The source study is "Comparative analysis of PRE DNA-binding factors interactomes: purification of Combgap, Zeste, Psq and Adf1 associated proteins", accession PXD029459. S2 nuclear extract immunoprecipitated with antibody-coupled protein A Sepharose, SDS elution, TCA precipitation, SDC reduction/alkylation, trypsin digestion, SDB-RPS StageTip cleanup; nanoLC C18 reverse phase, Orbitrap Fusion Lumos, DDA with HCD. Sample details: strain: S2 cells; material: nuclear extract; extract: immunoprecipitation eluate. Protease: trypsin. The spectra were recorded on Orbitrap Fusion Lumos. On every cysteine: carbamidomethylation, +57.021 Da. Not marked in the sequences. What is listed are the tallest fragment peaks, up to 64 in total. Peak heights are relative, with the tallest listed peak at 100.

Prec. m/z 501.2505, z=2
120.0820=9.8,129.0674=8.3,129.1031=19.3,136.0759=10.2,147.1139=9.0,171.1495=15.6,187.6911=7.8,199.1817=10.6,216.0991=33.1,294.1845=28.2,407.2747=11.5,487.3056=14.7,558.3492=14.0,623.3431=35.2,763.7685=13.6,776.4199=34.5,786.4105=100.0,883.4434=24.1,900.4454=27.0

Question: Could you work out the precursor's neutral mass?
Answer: That works out to 1000.486 Da: (m/z − 1.00728) × 2.

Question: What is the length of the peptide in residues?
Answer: Residue count: 8.

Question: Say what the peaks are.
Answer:
y(1) +K: 147.1139
y(2) +F: 294.1845
y(5) +SEI: 623.3431
y(6) +Y: 786.4105
y(7) +N: 900.4454
b(2) +TN: 216.0991
y(1)-18: 129.1031
immonium F: 120.0820
immonium Y: 136.0759

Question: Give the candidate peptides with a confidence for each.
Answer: TNYSEIFK
Conf.: very strong

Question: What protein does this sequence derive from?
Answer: RE45833p (Fundc1, Q9VL16), residues 2 to 9.

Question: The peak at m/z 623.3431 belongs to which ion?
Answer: The ion y(5) gives the peak at m/z 623.3431; it corresponds to the last 5 residues (SEIFK), charge 1+.